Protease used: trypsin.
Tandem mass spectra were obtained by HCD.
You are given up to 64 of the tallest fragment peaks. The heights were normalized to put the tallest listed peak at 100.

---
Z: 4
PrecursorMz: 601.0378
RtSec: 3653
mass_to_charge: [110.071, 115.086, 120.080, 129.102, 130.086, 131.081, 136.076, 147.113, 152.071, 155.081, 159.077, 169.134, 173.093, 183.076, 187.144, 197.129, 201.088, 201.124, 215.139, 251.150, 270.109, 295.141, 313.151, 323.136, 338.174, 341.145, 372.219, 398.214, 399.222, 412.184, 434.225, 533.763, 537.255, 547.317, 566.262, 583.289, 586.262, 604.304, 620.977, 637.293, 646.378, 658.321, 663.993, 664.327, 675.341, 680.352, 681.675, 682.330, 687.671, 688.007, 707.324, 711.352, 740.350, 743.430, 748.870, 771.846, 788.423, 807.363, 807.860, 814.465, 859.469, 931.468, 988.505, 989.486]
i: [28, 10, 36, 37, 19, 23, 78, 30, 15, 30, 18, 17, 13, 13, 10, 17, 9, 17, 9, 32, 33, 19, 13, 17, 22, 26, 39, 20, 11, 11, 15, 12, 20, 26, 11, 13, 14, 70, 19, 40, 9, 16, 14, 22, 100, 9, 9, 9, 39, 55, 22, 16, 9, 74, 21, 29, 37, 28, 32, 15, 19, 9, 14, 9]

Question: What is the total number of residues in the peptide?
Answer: Number of residues: 22.

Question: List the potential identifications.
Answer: [Gln->pyro-Glu]-QASAAENHIHELEEALAGERDK - 99%

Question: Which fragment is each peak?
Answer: [(147.113, "y1"), (604.304, "y5"), (675.341, "y6"), (338.174, "y6^2"), (788.423, "y7"), (859.469, "y8"), (988.505, "y9"), (748.870, "y13^2"), (620.977, "y16^3"), (663.993, "y17^3"), (687.671, "y18^3"), (711.352, "y19^3"), (533.763, "y19^4"), (183.076, "b2"), (270.109, "b3"), (341.145, "b4"), (412.184, "b5"), (586.262, "b11^2"), (707.324, "b13^2"), (771.846, "b14^2"), (807.363, "b15^2"), (129.102, "y1-H2O"), (130.086, "y1-NH3"), (658.321, "y6-NH3"), (323.136, "b4-H2O"), (155.081, "a2"), (313.151, "a4"), (131.081, "AS-CO internal"), (159.077, "AS internal"), (173.093, "AE-CO internal"), (201.088, "AE internal"), (251.150, "HI internal"), (110.071, "imm H"), (664.327, "y17^3 13C"), (688.007, "y18^3 13C"), (807.860, "b15^2 13C")]